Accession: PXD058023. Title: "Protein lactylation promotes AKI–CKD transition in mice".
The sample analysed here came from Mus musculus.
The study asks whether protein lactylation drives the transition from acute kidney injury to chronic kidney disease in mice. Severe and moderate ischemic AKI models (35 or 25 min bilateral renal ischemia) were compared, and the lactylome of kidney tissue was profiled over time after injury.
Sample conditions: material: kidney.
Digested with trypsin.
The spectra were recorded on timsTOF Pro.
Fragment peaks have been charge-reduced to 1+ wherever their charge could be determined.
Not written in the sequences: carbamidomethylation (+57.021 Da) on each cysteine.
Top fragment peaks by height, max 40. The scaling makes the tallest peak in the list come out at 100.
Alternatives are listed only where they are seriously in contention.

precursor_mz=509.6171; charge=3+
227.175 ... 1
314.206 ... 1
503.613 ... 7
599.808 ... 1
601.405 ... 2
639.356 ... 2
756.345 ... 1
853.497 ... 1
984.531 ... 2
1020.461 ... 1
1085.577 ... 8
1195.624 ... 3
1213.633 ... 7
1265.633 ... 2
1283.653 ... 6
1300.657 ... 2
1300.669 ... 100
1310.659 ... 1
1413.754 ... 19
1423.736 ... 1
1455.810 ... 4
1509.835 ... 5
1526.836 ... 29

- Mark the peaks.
  y5 at 639.356, y6 at 853.497, y7 at 984.531, y8 at 1085.577, y9 at 1213.633, y10 at 1300.669, y11 at 1413.754, b2 at 227.175, b3 at 314.206, y9-H2O at 1195.624, y10-NH3 at 1283.653, precursor-H2O+++ at 503.613, precursor at 1526.836

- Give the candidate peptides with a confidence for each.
  #1 LLSQTMK[+86.0368]DHLVR (confidence 0.90)